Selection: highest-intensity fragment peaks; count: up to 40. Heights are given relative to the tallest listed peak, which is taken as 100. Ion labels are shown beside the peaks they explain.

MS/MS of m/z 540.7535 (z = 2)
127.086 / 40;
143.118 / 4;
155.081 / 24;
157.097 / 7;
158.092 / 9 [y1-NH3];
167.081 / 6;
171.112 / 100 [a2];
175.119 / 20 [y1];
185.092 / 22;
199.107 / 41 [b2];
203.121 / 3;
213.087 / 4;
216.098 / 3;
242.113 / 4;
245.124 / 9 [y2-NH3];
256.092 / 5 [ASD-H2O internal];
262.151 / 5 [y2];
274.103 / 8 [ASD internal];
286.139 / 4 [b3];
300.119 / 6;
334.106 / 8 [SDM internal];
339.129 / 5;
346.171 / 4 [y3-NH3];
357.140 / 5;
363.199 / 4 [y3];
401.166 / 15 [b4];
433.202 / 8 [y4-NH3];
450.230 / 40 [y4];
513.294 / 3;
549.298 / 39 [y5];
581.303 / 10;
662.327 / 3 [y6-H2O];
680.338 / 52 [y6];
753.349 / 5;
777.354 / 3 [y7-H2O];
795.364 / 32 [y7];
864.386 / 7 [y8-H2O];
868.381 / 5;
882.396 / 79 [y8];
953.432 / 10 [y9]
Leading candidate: (+26.02)-TASDMVSTSR, fair, 80% / something unlisted, speculative, 20%

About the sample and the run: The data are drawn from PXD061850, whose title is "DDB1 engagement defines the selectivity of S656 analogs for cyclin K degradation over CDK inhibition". Sample from Homo sapiens. Experimental condition: strain: OCI-AML5; material: cells. Protease: trypsin. MS/MS on Q Exactive HF, fragmentation by HCD.